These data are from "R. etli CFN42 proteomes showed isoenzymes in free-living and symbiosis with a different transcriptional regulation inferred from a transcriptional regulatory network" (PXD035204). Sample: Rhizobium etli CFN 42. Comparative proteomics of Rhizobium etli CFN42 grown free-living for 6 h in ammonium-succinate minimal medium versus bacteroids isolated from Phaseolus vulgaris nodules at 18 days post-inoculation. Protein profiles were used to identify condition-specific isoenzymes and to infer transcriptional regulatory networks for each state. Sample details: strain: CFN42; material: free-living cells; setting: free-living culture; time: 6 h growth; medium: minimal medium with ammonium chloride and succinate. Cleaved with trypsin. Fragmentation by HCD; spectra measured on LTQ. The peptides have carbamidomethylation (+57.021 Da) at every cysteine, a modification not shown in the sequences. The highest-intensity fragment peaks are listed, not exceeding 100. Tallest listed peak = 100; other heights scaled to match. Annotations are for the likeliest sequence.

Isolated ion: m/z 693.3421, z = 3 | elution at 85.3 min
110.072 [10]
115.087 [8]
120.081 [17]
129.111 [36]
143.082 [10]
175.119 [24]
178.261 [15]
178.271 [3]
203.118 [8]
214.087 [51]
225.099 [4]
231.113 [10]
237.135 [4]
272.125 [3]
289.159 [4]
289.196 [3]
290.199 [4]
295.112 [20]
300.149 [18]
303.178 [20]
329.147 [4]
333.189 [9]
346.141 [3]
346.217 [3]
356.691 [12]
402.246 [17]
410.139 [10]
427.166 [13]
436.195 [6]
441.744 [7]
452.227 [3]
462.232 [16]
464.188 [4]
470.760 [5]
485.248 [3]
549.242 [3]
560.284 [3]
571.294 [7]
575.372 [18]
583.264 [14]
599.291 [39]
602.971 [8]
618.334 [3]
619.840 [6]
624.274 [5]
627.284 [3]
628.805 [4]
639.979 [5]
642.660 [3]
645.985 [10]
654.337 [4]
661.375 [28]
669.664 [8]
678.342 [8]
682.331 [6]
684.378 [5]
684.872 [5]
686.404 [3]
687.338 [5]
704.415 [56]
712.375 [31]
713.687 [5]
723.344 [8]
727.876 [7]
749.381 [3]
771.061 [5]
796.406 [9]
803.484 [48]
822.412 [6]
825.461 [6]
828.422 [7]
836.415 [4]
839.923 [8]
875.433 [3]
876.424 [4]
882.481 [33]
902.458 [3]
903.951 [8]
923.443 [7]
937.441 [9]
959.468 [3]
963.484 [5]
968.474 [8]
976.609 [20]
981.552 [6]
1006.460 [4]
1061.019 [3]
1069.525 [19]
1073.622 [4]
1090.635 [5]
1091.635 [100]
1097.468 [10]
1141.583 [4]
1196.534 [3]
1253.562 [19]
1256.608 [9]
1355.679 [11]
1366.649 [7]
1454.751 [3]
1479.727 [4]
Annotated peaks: 175.119 = y1 +R; 333.189 = y3 +TG; 462.232 = y4 +E; 599.291 = y5 +H; 300.149 = y5 2+; 712.375 = y6 +L; 356.691 = y6 2+; 825.461 = y7 +I; 882.481 = y8 +G; 441.744 = y8 2+; 981.552 = y9 +V; 1141.583 = y10 +C; 571.294 = y10 2+; 1256.608 = y11 +N[+0.9840]; 628.805 = y11 2+; 1355.679 = y12 +V; 678.342 = y12 2+; 1454.751 = y13 +V; 727.876 = y13 2+; 796.406 = y14 2+ +H; 839.923 = y15 2+ +S; 875.433 = y16 2+ +A; 903.951 = y17 2+ +G; 602.971 = y17 3+; 968.474 = y18 2+ +E; 645.985 = y18 3+; 669.664 = y19 3+ +A; 143.082 = b2 +AA; 272.125 = b3 +E; 329.147 = b4 +G; 624.274 = b7 +ASH; 723.344 = b8 +V; 822.412 = b9 +V; 937.441 = b10 +N[+0.9840]; 1097.468 = b11 +C; 549.242 = b11 2+; 1196.534 = b12 +V; 1253.562 = b13 +G; 627.284 = b13 2+; 1366.649 = b14 +I; 1479.727 = b15 +L; 959.468 = y18-H2O 2+; 115.087 = a2; 687.338 = p-H2O 3+; 110.072 = immonium H
Candidate: AAEGASHVVN[+0.9840]CVGILHETGR [firm, 99%]
Mods: deamidation on N10
Elemental formula: C86H140N28O30S
Mass error: +1.6 ppm
Share of listed intensity explained: 39%
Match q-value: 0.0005